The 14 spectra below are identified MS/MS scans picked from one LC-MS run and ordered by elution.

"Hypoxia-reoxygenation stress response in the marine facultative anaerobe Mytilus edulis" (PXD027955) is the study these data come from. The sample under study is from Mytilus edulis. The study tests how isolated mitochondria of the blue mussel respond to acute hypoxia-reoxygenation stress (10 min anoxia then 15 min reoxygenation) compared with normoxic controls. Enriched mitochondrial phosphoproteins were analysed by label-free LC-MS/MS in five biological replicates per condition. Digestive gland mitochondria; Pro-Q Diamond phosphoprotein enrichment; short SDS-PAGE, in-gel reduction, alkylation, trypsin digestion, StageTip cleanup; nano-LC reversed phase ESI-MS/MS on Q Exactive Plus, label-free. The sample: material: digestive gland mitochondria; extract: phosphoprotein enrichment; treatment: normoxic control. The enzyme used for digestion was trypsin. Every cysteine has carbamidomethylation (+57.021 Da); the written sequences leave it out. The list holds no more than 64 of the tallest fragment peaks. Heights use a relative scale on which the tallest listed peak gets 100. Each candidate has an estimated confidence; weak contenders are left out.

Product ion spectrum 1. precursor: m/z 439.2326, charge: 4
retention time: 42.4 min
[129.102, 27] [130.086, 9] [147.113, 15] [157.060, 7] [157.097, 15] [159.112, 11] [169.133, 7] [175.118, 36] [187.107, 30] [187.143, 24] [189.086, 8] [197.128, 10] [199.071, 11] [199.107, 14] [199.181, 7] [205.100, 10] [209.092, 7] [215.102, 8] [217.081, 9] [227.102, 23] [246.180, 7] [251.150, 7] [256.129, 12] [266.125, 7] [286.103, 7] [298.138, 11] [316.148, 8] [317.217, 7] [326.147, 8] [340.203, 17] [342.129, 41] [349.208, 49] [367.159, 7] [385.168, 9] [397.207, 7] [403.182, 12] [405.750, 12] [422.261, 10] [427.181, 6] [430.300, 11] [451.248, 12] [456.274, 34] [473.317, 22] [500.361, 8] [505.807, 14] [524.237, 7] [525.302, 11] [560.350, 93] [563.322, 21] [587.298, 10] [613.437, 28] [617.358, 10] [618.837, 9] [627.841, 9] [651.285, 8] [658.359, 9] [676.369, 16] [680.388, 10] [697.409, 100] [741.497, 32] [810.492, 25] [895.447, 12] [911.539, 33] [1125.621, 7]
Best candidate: VSSEPEDVTIHSGLKR, probability 99%
Species: Mytilus edulis
Fragment matches:
mz,ion
159.112,a2
175.118,y1
187.107,b2
189.086,int. SE-CO
199.071,int. SE-H2O
199.107,int. EP-CO
209.092,int. EP-H2O
215.102,int. DV
217.081,int. SE
227.102,int. EP
251.150,int. IH
256.129,b3-H2O
298.138,int. DVT-H2O
316.148,int. DVT
340.203,y6-H2O(2+)
342.129,int. PED
349.208,y6(2+)
385.168,b4-H2O
403.182,b4
405.750,y7(2+)
451.248,y12(3+)
456.274,y8(2+)
473.317,y4
505.807,y9(2+)
560.350,y5
563.322,y10(2+)
618.837,y11-H2O(2+)
627.841,y11(2+)
676.369,y12(2+)
680.388,y6-NH3
697.409,y6
810.492,y7
911.539,y8

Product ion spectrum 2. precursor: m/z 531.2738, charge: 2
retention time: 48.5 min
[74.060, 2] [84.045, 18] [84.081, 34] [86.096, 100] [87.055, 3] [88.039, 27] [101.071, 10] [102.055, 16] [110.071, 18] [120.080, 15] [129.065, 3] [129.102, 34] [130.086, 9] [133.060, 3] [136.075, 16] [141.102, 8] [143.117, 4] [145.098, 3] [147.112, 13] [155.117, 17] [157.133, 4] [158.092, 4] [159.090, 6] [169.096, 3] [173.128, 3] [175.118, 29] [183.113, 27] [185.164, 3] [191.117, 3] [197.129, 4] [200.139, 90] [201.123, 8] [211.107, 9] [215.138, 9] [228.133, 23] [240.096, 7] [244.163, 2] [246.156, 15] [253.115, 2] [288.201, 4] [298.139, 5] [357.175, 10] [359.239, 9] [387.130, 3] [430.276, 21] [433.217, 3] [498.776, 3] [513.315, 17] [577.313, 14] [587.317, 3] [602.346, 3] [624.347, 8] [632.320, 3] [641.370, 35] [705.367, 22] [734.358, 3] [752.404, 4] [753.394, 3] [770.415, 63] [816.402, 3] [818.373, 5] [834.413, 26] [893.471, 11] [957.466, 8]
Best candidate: NLEQM[Oxidation]ALAR, probability 99%
Fragment matches:
mz,ion
84.045,Imm-E-H2O
86.096,Imm-L/I
87.055,a1
101.071,Imm-Q
102.055,Imm-E
158.092,y1-NH3
175.118,y1
200.139,a2
211.107,b2-NH3
228.133,b2
246.156,y2
357.175,b3
359.239,y3
430.276,y4
513.315,y5-CH4SO
577.313,y5
641.370,y6-CH4SO
705.367,y6
770.415,y7-CH4SO
834.413,y7

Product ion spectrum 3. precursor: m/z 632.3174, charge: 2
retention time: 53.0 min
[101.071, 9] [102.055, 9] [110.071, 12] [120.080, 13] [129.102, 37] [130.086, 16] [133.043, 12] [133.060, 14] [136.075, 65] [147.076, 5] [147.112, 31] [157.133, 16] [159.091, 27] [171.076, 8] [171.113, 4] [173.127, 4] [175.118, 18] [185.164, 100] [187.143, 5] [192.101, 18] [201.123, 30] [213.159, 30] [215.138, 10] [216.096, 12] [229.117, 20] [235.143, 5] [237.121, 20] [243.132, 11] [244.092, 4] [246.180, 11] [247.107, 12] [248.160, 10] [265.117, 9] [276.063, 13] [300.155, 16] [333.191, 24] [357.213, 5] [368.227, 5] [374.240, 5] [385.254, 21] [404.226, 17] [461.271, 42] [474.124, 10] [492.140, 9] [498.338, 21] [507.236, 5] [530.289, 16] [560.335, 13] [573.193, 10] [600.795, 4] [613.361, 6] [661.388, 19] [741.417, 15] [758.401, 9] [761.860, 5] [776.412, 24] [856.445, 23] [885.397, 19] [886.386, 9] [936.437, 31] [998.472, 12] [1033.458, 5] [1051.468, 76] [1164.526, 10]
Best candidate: VLDCDTVSQVK, probability 99%
Species: Mytilus edulis
Fragment matches:
mz,ion
101.071,Imm-Q
129.102,y1-H2O
130.086,y1-NH3
133.043,Imm-C(cam)
147.112,y1
185.164,a2
213.159,b2
246.180,y2
357.213,y3-NH3
374.240,y3
461.271,y4
492.140,int. DCDT
560.335,y5
661.388,y6
758.401,y7-H2O
776.412,y7
936.437,y8
1033.458,y9-H2O
1051.468,y9

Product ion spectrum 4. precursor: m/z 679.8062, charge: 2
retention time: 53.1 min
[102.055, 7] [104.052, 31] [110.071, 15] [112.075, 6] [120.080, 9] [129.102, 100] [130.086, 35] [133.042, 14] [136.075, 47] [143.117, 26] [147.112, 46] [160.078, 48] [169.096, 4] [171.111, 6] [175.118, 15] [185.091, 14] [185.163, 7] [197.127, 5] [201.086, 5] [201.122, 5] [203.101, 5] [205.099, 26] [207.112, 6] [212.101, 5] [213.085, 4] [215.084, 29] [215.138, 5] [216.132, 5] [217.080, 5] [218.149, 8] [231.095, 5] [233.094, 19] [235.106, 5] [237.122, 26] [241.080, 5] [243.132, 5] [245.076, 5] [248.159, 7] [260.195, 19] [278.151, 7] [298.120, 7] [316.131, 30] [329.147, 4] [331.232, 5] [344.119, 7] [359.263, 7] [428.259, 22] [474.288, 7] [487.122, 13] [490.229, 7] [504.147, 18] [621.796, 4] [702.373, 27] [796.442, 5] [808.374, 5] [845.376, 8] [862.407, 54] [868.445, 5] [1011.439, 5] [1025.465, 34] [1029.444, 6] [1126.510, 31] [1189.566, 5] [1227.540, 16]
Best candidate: MTTYCNNDVLK, probability 99%
Fragment matches:
mz,ion
104.052,Imm-M
129.102,y1-H2O
130.086,y1-NH3
133.042,Imm-C(cam)
136.075,Imm-Y
147.112,y1
185.091,int. TT-H2O
203.101,int. TT
205.099,a2
215.084,b2-H2O
233.094,b2
260.195,y2
316.131,b3-H2O
344.119,int. NND
359.263,y3
474.288,y4
504.147,int. CNND
702.373,y6
845.376,y7-NH3
862.407,y7
1025.465,y8
1126.510,y9

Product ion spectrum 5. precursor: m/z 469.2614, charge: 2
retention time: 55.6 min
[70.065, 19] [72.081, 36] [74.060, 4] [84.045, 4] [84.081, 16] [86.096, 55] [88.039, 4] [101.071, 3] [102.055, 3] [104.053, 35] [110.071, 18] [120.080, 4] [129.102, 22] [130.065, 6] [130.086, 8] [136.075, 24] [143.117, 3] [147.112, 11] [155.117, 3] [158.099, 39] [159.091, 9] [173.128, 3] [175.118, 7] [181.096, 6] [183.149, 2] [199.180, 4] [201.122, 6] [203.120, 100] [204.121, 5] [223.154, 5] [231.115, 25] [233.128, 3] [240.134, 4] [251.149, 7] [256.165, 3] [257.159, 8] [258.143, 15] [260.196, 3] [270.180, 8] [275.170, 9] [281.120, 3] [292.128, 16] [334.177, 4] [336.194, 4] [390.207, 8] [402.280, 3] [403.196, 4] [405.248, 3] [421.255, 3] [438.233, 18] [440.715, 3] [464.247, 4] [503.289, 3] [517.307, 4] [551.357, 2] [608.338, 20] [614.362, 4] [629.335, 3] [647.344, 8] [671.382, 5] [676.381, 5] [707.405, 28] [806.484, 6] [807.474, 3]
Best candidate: MVVGIYQK, probability 99%
Species: Mytilus edulis
Fragment matches:
mz,ion
72.081,Imm-V
84.045,Imm-Q-NH3
84.081,Imm-K-NH3
86.096,Imm-L/I
101.071,Imm-Q
104.053,Imm-M
129.102,y1-H2O
130.086,y1-NH3
136.075,Imm-Y
147.112,y1
203.120,a2
231.115,b2
256.165,int. VVG
257.159,y2-H2O
258.143,y2-NH3
270.180,int. VGI
275.170,y2
292.128,int. YQ
334.177,int. GIY
438.233,y3
608.338,y5
707.405,y6

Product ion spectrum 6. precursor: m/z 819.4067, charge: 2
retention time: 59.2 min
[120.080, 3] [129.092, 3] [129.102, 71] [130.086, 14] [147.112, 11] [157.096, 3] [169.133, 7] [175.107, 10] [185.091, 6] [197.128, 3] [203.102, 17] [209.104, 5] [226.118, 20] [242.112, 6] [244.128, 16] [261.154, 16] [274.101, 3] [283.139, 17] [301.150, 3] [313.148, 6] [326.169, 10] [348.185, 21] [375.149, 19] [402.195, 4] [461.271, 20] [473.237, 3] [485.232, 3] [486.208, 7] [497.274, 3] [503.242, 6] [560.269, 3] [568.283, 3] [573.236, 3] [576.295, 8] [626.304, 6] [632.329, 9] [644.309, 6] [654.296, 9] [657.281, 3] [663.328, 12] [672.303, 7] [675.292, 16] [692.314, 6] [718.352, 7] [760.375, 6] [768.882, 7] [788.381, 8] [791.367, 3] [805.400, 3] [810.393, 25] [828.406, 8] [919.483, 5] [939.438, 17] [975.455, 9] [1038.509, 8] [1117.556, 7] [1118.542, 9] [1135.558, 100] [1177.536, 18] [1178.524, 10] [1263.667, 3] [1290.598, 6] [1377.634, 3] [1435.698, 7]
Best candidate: TTGDKPVEFSDLSNK, probability 99%
Species: Mytilus edulis
Fragment matches:
mz,ion
120.080,Imm-F
129.102,y1-H2O
130.086,y1-NH3
147.112,y1
169.133,int. PV-CO
175.107,a2
185.091,b2-H2O
197.128,int. PV
203.102,b2
242.112,b3-H2O
244.128,y2-NH3
261.154,y2
274.101,int. TGD
301.150,int. GDK
326.169,int. PVE
348.185,y3
375.149,b4
402.195,int. TGDK
461.271,y4
473.237,int. PVEF
485.232,b5-H2O
503.242,b5
560.269,int. PVEFS
568.283,y10(2+)
576.295,y5
632.329,y11(2+)
663.328,y6
675.292,int. PVEFSD
718.352,y13(2+)
768.882,y14(2+)
810.393,y7
828.406,b8
939.438,y8
1038.509,y9
1117.556,y10-H2O
1118.542,y10-NH3
1135.558,y10
1177.536,b11
1263.667,y11
1377.634,b13
1435.698,y13

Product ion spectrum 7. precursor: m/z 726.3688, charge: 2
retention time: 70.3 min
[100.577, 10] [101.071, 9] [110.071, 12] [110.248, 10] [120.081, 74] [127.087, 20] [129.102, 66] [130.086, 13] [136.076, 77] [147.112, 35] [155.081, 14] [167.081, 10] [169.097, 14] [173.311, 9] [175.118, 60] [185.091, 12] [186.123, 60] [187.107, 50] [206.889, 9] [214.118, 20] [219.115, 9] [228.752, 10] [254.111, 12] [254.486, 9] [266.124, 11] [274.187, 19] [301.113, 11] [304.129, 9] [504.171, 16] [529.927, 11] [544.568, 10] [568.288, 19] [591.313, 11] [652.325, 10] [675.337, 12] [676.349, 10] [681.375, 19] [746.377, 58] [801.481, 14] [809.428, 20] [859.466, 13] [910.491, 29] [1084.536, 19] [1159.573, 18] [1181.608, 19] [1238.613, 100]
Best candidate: NVGPSSTQLYMVR, probability 99%
Species: Mytilus edulis
Fragment matches:
mz,ion
101.071,Imm-Q
127.087,int. GP-CO
136.076,Imm-Y
155.081,int. GP
167.081,int. PS-H2O
175.118,y1
185.091,int. PS
186.123,a2
214.118,b2
254.111,b3-NH3
274.187,y2
568.288,y4
591.313,y10(2+)
681.375,y5
809.428,y6
910.491,y7
1084.536,y9
1181.608,y10
1238.613,y11

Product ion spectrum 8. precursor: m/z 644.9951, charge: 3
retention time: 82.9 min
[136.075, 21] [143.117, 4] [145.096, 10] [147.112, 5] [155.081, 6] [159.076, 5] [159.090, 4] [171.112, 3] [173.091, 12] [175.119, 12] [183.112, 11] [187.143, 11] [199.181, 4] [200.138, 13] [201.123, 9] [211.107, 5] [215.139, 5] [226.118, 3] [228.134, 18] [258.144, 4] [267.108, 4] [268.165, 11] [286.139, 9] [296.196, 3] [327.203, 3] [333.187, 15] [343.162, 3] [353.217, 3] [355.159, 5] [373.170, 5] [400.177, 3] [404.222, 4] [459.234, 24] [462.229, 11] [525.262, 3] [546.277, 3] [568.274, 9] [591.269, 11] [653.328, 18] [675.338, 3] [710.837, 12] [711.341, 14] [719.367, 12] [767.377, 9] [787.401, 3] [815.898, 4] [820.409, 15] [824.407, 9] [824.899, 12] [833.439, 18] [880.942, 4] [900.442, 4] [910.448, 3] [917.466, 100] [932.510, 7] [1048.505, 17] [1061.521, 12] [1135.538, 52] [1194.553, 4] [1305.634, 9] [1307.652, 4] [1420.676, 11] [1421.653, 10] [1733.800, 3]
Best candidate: ATLNLDGISMPTKEEGTR, probability 99%
Species: Mytilus edulis
Fragment matches:
mz,ion
143.117,int. GI-CO
145.096,a2
155.081,b2-H2O
159.076,int. GT
171.112,int. GI
173.091,b2
175.119,y1
183.112,int. IS-H2O
187.143,int. TL-CO
200.138,int. LN-CO
201.123,int. IS
215.139,int. TL
228.134,int. LN
258.144,int. KE
268.165,b3-H2O
286.139,int. LDG
327.203,int. PTK
333.187,y3
343.162,int. NLD
373.170,int. DGIS
459.234,y8(2+)
462.229,y4
568.274,y10(2+)
591.269,y5
653.328,y12(2+)
710.837,y13(2+)
711.341,y13(2+) iso1
719.367,y6
767.377,y14(2+)
815.898,y15-NH3(2+)
820.409,y7
824.407,y15(2+)
880.942,y16(2+)
900.442,y8-NH3
917.466,y8
1048.505,y9
1135.538,y10
1305.634,y12
1420.676,y13

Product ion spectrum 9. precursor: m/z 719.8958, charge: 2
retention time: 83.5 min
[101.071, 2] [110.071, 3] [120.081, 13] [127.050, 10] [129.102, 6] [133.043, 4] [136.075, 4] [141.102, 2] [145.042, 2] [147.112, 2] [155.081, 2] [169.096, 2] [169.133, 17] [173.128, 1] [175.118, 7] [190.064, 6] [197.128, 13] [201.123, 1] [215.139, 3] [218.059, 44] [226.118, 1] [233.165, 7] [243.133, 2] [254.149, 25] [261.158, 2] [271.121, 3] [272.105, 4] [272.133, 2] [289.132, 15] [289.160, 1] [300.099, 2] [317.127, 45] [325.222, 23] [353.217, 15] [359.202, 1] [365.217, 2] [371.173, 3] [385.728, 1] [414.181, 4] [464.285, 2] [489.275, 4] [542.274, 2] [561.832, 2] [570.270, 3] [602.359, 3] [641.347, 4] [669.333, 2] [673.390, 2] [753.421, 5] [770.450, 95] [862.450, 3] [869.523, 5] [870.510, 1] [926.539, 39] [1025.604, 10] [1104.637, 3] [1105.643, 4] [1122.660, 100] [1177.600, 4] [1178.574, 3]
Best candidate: CGVPVGVPALTVNR, probability 99%
Fragment matches:
mz,ion
133.043,a1
141.102,int. PA-CO
169.096,int. PA
169.133,int. VP-CO
173.128,int. TV-CO
175.118,y1
190.064,a2
197.128,int. VP
201.123,int. TV
215.139,int. LT
218.059,b2
254.149,int. GVP
272.133,y2-NH3
289.132,a3
289.160,y2
317.127,b3
353.217,int. GVPV
385.728,y7(2+)
414.181,b4
489.275,y4
542.274,a6
561.832,y11(2+)
570.270,b6
602.359,y5
669.333,b7
673.390,y6
753.421,y7-NH3
770.450,y7
869.523,y8
926.539,y9
1025.604,y10
1104.637,y11-H2O
1105.643,y11-NH3
1122.660,y11

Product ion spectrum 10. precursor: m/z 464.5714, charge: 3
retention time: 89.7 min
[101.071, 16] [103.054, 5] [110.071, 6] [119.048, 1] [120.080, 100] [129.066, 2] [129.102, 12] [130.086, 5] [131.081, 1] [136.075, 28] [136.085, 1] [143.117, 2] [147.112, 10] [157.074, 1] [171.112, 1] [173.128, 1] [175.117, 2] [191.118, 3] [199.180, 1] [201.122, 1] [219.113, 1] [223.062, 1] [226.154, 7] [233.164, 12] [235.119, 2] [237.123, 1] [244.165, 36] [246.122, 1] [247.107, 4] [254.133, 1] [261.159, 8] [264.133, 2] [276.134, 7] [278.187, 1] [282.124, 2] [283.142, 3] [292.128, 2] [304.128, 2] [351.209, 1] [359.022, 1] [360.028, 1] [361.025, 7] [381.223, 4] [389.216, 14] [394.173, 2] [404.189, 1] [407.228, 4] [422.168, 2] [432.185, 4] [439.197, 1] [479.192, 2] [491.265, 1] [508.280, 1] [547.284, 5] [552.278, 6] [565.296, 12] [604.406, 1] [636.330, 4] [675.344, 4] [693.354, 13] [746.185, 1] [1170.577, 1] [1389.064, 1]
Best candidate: LFQYFGAGTYPK, probability 99%
Species: Mytilus edulis
Fragment matches:
mz,ion
101.071,Imm-Q
120.080,Imm-F
129.066,int. GA
129.102,y1-H2O
130.086,y1-NH3
136.075,Imm-Y
147.112,y1
226.154,y2-H2O
233.164,a2
244.165,y2
261.159,b2
264.133,int. QY-CO
276.134,int. FQ
292.128,int. QY
389.216,b3
407.228,y3
439.197,int. FQY
547.284,y5-H2O
552.278,b4
565.296,y5
636.330,y6
675.344,y7-H2O
693.354,y7

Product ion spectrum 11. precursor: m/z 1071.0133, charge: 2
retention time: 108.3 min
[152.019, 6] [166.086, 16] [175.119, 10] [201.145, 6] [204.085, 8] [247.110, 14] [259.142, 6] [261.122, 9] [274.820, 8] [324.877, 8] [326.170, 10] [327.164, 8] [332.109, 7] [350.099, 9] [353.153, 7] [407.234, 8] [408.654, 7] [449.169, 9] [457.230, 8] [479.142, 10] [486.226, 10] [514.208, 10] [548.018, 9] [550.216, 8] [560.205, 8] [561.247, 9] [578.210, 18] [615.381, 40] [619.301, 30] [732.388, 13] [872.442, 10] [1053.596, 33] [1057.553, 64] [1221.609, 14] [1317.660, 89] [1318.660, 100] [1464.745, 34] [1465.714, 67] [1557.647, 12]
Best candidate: VM[Oxidation]SDEVFPYPEVLTNEQK, probability 90%
Species: Mytilus edulis
Fragment matches:
mz,ion
247.110,b2
326.170,int. PEV
332.109,int. SDE
350.099,int. M[Oxidation]SD
449.169,b4
479.142,int. M[Oxidation]SDE
550.216,a5
560.205,b5-H2O
578.210,b5
619.301,y5
732.388,y6
1057.553,y9
1317.660,y11
1318.660,y11 iso1
1464.745,y12

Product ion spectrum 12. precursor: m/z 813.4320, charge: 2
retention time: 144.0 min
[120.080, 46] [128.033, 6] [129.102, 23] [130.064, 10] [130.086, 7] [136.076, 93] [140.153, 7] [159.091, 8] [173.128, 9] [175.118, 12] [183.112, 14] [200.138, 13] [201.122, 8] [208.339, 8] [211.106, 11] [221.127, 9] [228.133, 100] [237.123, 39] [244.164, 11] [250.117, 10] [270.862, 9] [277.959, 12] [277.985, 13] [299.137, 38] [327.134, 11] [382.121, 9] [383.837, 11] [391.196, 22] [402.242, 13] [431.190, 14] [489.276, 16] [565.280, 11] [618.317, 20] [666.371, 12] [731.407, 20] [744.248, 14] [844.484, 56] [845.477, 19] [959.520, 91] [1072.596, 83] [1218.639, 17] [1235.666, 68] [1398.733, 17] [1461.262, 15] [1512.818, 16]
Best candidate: LNYYLDLLESLRN, probability 99%
Species: Mytilus edulis
Fragment matches:
mz,ion
136.076,Imm-Y
173.128,int. SL-CO
183.112,int. SL-H2O
200.138,a2
201.122,int. SL
211.106,b2-NH3
228.133,b2
299.137,int. YY-CO
327.134,int. YY
391.196,b3
402.242,y3
489.276,y4
618.317,y5
731.407,y6
844.484,y7
959.520,y8
1072.596,y9
1218.639,y10-NH3
1235.666,y10
1398.733,y11

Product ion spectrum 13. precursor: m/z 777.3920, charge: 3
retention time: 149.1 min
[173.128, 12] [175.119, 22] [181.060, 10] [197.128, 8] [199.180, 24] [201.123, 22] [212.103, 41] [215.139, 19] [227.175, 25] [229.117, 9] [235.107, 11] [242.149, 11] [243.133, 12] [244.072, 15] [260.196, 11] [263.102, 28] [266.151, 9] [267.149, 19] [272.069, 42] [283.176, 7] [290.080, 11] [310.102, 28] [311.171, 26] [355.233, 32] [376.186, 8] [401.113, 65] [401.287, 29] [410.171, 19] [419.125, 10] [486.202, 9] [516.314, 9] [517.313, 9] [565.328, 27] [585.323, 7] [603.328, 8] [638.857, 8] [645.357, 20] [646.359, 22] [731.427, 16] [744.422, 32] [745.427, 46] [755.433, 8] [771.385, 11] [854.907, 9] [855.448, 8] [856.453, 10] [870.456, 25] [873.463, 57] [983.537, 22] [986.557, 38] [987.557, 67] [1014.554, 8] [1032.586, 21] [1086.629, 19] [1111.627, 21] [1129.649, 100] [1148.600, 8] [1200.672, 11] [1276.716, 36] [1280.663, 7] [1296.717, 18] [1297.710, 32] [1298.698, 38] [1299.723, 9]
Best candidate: ECEIIDFFFPSTLKDEVLK, probability 90%
Species: Mytilus edulis
Fragment matches:
mz,ion
260.196,y2
272.069,b2-H2O
290.080,b2
376.186,int. IDF
401.113,b3-H2O
410.171,int. DFF
419.125,b3
565.328,y10(2+)
585.323,y5-H2O
603.328,y5
638.857,y11(2+)
731.427,y6
771.385,prec-H2O(3+)
1032.586,y9
1111.627,y10-H2O
1129.649,y10
1276.716,y11
Probable second peptide in the scan: LLQILESAYPNVLEVEDLIR (3+), giving y1 175.119, b2 227.175, b3 355.233, y3 401.287, y4 516.314, y5 645.357, y6 744.422, y7 873.463, y11 1296.717

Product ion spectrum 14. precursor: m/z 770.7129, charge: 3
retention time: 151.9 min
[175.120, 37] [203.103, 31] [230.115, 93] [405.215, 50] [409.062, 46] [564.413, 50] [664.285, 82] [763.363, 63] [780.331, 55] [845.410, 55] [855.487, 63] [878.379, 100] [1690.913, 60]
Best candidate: QIQFVNDIVDFLDVGSDETR, probability 90%
Species: Mytilus edulis
Fragment matches:
mz,ion
175.120,y1
405.215,y3
664.285,y6
763.363,y7
845.410,b7
878.379,y8